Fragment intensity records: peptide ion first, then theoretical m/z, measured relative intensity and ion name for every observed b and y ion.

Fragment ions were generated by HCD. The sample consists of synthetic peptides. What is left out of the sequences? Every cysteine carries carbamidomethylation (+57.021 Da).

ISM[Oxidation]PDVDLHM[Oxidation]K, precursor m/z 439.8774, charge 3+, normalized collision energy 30
147.113: 149 y1
201.123: 215 b2
216.107: 17 y3++
272.649: 165 y4++
294.148: 206 y2
348.159: 33 b3
379.697: 81 y6++
431.207: 332 y3
437.210: 33 y7++
485.737: 999 y8++
544.291: 195 y4
559.254: 76 y9++
602.770: 27 y10++
659.307: 234 b6
659.318: 234 y5
758.387: 184 y6
873.413: 200 y7
970.466: 758 y8

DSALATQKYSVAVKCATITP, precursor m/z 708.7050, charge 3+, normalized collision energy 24
116.071: 999 y1
217.118: 636 y2
274.103: 33 b3
387.187: 36 b4
458.225: 89 b5
559.272: 33 b6
618.317: 38 b12++
847.433: 96 b16++
897.956: 200 b17++
954.498: 234 b18++
978.489: 45 b9
1005.022: 390 b19++
1005.040: 390 y19++
1065.521: 59 b10
1164.589: 65 b11
1334.695: 150 b13

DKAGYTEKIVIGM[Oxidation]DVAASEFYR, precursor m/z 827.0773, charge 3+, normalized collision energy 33
175.119: 337 y1
244.129: 239 b2
315.166: 173 b3
372.188: 38 b4
485.251: 115 y3
503.764: 116 b9++
535.251: 70 b5
553.298: 44 b10++
614.293: 83 y4
701.325: 249 y5
765.341: 51 b7
769.382: 138 b14++
772.362: 497 y6
843.400: 999 y7
857.945: 51 y15++
893.436: 109 b8
942.468: 269 y8
1006.520: 146 b9
1057.495: 217 y9
1105.589: 144 b10
1118.551: 64 y20++
1261.552: 196 y11
1374.636: 71 y12

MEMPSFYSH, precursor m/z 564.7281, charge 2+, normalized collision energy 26
156.077: 999 y1
243.109: 54 y2
261.090: 644 b2
369.166: 209 y6++
392.131: 124 b3
434.687: 199 y7++
737.325: 726 y6
868.366: 239 y7
997.408: 114 y8

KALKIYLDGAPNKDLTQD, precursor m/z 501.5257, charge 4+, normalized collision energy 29
134.045: 999 y1
200.139: 43 b2
262.103: 134 y2
277.705: 11 b5++
313.223: 138 b3
359.237: 32 b6++
363.151: 55 y3
415.779: 69 b7++
441.318: 71 b4
465.730: 120 y8++
471.614: 18 b13+++
473.292: 228 b8++
501.803: 300 b9++
509.956: 388 b14+++
537.321: 400 b10++
547.651: 267 b15+++
554.402: 73 b5
581.333: 148 b16+++
585.848: 31 b11++
642.869: 77 b12++
706.917: 34 b13++
717.466: 59 b6
719.357: 33 y6
764.430: 145 b14++
820.972: 135 b15++
830.550: 65 b7
833.400: 19 y7
871.496: 57 b16++
945.577: 65 b8
1002.598: 20 b9
1073.635: 147 b10

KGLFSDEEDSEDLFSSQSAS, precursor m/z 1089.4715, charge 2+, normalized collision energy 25
264.119: 199 y3
299.208: 102 b3
392.178: 488 y4
446.276: 182 b4
479.210: 367 y5
533.308: 87 b5
566.242: 547 y6
648.335: 175 b6
676.778: 786 b12++
713.310: 559 y7
733.320: 774 b13++
777.378: 193 b7
806.854: 660 b14++
826.394: 126 y8
850.370: 451 b15++
893.886: 120 b16++
906.420: 316 b8
941.421: 79 y9
957.916: 303 b17++
1001.432: 999 b18++
1021.447: 307 b9
1036.950: 344 b19++
1108.479: 144 b10
1237.522: 227 b11
1352.549: 384 b12
1465.633: 468 b13
1612.701: 207 b14

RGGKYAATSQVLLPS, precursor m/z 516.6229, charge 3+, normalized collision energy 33
106.050: 71 y1
203.103: 999 y2
214.130: 4 b2
271.151: 3 b3
316.187: 34 y3
399.246: 8 b4
403.219: 9 b8++
446.735: 13 b9++
510.765: 171 b10++
560.299: 199 b11++
562.310: 18 b5
616.841: 57 b12++
633.347: 24 b6
673.383: 18 b13++
704.384: 35 b7
805.432: 23 b8
892.464: 5 b9
1020.522: 21 b10
1119.591: 19 b11
1232.675: 14 b12

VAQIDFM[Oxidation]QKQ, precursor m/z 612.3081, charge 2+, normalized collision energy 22
147.076: 282 y1
171.113: 259 b2
275.171: 166 y2
299.171: 814 b3
349.171: 13 y5++
403.230: 118 y3
406.684: 31 y6++
412.255: 234 b4
463.226: 14 y7++
527.255: 923 y8++
539.273: 62 b9++
550.265: 145 y4
562.774: 306 y9++
674.351: 49 b6
697.334: 292 y5
812.361: 999 y6
821.386: 113 b7
925.445: 870 y7
949.445: 149 b8
1053.503: 256 y8
1077.540: 221 b9
1124.541: 107 y9

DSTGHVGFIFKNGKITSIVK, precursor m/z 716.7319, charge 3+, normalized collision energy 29
147.113: 999 y1
203.066: 77 b2
246.181: 400 y2
446.297: 92 y4
480.298: 299 y9++
498.194: 599 b5
544.345: 178 y10++
547.345: 127 y5
595.304: 87 b11++
597.263: 556 b6
617.880: 301 y11++
654.284: 119 b7
660.429: 224 y6
744.883: 132 b14++
776.466: 776 y14++
788.524: 109 y7
826.001: 629 y15++
845.545: 343 y8
914.437: 507 b9
923.041: 394 y17++
952.007: 370 b18++
959.588: 543 y9
973.565: 166 y18++
1001.541: 249 b19++
1061.505: 356 b10
1087.683: 212 y10

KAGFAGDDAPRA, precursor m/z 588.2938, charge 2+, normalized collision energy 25
200.139: 246 b2
257.161: 63 b3
343.209: 122 y3
404.229: 168 b4
414.246: 999 y4
460.217: 24 y9++
475.266: 191 b5
488.728: 24 y10++
524.246: 53 y11++
529.273: 346 y5
532.288: 34 b6
543.770: 191 b11++
644.300: 74 y6
647.315: 284 b7
701.321: 414 y7
762.342: 566 b8
772.358: 441 y8
833.379: 89 b9
919.427: 92 y9
976.448: 622 y10
1047.485: 658 y11